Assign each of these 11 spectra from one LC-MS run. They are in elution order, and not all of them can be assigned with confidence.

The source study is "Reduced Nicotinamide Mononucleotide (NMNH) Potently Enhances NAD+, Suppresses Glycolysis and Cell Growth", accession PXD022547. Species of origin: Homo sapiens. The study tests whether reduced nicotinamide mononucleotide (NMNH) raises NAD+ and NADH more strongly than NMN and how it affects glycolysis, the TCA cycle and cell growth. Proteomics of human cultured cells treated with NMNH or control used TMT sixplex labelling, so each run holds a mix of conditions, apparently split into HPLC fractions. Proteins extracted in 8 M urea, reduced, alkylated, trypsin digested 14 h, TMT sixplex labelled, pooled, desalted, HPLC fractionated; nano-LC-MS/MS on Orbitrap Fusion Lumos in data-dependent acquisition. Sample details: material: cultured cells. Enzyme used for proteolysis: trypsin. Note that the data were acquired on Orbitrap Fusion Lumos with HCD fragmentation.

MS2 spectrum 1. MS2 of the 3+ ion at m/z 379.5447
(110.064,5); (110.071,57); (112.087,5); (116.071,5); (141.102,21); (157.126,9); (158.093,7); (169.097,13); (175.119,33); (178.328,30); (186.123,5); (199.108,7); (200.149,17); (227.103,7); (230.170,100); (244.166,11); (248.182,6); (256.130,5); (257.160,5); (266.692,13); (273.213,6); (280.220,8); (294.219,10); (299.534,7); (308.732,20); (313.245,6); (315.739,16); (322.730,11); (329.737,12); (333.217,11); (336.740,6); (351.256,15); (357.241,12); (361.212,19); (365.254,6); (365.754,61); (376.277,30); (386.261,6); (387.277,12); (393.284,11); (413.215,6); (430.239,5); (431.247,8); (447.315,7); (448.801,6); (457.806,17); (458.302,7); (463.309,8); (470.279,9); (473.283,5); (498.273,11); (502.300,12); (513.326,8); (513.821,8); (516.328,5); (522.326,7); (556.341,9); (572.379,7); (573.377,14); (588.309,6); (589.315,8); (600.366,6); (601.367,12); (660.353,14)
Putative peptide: [+229.1629]-MHHDIVR
ID confidence: moderate, 70%
Assignments:
ion	m/z
imm. H	110.071
imm. R-NH3	112.087
y1-NH3	158.093
y1	175.119
intact tag	230.170
y2-NH3	257.160
a1	333.217
b1	361.212
y3	387.277
a2	470.279
b2	498.273
y4	502.300

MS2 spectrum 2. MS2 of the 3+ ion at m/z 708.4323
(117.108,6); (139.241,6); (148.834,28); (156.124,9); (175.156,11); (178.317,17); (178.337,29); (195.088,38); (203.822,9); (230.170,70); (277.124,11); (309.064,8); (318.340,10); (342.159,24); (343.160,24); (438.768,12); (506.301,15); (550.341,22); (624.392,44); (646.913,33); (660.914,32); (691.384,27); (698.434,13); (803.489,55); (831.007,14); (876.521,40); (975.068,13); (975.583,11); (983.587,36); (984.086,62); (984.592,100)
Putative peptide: [+229.1629]-K[+229.1629]SSDSK[+229.1629]PGVSSK[+229.1629]
ID confidence: strong, 90%
Formula: C81[13C]16H167N19[15N]4O28
Monoisotopic mass: 2122.2769 Da
Mass error: -0.9 ppm
From protein: FMR1-interacting protein NUFIP2 (NUFIP2, Q7Z417)
Location: 302-313
Organism: Homo sapiens
Assignments:
ion	m/z
intact tag	230.170
b4++	438.768
y3	550.341
y8++	624.392
b6++	660.914
y6	803.489
b10++	831.007
b4	876.521

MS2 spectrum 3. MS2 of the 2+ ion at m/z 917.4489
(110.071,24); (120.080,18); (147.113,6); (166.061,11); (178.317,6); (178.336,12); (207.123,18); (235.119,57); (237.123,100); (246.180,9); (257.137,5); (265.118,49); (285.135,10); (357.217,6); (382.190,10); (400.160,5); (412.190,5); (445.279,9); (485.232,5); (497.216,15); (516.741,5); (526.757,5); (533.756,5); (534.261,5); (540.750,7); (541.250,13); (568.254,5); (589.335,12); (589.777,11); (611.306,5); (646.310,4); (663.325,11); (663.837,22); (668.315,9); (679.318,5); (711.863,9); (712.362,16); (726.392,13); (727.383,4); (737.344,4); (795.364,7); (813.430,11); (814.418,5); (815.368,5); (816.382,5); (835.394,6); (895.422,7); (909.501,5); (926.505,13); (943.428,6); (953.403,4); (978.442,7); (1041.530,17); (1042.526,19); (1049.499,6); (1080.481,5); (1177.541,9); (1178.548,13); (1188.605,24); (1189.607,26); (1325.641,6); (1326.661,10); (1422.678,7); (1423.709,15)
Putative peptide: no confident match

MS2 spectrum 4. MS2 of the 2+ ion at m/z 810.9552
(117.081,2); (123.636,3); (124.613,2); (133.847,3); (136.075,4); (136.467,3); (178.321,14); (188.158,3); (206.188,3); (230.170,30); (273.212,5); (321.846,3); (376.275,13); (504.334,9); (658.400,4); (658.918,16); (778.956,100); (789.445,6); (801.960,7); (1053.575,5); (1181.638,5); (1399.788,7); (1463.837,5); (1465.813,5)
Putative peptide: unknown

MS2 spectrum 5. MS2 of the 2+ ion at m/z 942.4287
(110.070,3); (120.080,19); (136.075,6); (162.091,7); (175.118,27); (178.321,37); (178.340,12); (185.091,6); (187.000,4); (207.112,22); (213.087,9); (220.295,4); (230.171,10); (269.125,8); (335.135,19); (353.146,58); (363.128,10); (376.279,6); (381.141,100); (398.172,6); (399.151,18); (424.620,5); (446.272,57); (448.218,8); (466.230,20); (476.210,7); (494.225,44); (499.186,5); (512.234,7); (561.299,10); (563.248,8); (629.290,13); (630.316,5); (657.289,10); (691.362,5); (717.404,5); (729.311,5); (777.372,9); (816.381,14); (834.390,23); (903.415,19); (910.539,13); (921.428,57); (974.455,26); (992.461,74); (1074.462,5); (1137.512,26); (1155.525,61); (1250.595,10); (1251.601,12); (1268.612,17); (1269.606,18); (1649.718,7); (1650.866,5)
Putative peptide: unknown

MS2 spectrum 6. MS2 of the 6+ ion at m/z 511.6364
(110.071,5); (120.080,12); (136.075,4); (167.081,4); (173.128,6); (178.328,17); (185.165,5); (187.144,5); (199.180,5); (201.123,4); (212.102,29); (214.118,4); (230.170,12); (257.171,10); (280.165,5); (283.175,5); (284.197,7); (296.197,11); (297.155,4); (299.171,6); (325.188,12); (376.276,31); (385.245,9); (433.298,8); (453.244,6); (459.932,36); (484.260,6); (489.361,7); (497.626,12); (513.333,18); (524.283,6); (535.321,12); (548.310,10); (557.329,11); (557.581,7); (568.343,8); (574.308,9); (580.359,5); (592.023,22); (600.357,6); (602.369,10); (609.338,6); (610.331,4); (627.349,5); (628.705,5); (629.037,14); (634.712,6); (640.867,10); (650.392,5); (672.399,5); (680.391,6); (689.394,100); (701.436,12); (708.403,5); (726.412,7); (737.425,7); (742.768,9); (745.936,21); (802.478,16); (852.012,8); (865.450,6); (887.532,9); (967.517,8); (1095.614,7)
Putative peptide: unknown

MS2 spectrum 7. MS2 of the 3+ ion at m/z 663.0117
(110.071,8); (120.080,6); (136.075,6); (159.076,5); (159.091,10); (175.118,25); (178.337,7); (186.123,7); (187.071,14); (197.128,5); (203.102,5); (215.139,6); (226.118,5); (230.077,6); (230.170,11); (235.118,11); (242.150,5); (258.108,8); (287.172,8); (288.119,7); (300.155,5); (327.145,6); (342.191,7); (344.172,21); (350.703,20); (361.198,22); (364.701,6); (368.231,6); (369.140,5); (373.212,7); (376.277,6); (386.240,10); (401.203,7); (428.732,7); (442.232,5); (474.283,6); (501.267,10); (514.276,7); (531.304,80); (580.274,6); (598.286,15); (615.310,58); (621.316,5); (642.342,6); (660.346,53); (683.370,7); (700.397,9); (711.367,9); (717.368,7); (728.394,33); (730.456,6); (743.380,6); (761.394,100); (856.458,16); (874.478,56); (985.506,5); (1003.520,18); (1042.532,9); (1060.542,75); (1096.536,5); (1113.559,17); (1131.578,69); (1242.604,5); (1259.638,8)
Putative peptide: not identified

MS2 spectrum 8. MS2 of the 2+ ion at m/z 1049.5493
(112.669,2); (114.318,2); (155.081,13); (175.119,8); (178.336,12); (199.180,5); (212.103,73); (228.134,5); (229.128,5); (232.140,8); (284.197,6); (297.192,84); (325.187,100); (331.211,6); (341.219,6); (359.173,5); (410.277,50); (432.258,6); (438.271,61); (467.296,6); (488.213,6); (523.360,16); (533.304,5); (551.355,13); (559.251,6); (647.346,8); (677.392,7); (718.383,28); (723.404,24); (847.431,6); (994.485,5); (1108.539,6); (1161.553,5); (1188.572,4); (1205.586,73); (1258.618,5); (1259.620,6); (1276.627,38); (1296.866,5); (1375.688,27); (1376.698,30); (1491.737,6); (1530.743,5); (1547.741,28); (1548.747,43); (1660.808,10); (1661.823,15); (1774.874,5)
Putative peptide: unassigned

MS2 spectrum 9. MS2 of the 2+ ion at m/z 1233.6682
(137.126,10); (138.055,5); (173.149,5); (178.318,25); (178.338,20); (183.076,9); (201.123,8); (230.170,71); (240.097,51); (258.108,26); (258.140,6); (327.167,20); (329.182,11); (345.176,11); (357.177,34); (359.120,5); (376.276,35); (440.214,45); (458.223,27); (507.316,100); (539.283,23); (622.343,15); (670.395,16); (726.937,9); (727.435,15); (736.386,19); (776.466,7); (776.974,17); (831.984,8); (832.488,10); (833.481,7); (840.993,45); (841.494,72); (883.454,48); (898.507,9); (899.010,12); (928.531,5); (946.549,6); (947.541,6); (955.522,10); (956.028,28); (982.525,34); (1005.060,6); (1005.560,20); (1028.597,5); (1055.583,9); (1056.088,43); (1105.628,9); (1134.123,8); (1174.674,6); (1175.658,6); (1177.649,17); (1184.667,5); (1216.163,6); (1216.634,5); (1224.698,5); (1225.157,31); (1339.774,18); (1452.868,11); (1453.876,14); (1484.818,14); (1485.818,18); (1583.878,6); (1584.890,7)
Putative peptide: [+42.0106]-ASGVTVNDEVIK[+229.1629]VFNDMK[+229.1629]
ID confidence: very strong, 99%
Formula: C103[13C]8H182N24[15N]2O34S
Monoisotopic mass: 2465.3242 Da
Mass error: -0.9 ppm
From protein: Cofilin-2 (CFL2, Q9Y281)
Location: 2-19
Organism: Homo sapiens
Assignments:
ion	m/z
b2-H2O	183.076
VT internal	201.123
intact tag	230.170
b3-H2O	240.097
b3	258.108
a4	329.182
SGVT internal	345.176
b4	357.177
NDE internal	359.120
y1	376.276
b5-H2O	440.214
b5	458.223
y2	507.316
b6-H2O	539.283
y3	622.343
y4	736.386
y9++	776.466
y10-H2O++	831.984
y10-H2O++ isotope	832.488
y10++	840.993
y10++ isotope	841.494
y5	883.454
y11++	898.507
y11++ isotope	899.010
y12++	955.522
y6	982.525
y13++	1005.060
y14++	1055.583
p-NH3++	1225.157
y7	1339.774
y8	1452.868
y8 isotope	1453.876
b12	1484.818
b12 isotope	1485.818
b13	1583.878
b13 isotope	1584.890

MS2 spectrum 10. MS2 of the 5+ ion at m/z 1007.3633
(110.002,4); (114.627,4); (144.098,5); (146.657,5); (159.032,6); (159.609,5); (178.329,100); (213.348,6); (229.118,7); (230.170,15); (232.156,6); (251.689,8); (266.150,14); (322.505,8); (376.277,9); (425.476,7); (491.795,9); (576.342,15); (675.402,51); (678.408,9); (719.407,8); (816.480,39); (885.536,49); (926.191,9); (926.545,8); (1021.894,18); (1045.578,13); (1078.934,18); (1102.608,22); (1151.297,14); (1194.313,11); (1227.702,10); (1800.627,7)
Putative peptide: [+229.1629]-AQFVPLPVSVSVEFAVAATDC[+57.0215]IAK[+229.1629]EVVDPTK[+229.1629]C[+57.0215]NLLAEK[+229.1629]
ID confidence: weak, 60%
Assignments:
ion	m/z
intact tag	230.170
y1	376.277
b3	576.342
b4	675.402
y10++	816.480
b6	885.536

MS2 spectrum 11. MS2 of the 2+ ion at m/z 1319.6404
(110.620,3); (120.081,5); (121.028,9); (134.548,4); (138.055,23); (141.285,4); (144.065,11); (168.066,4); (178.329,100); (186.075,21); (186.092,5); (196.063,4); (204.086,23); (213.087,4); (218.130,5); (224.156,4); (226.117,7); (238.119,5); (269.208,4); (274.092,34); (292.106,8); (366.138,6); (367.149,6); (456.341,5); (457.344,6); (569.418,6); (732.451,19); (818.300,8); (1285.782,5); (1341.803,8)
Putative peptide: none found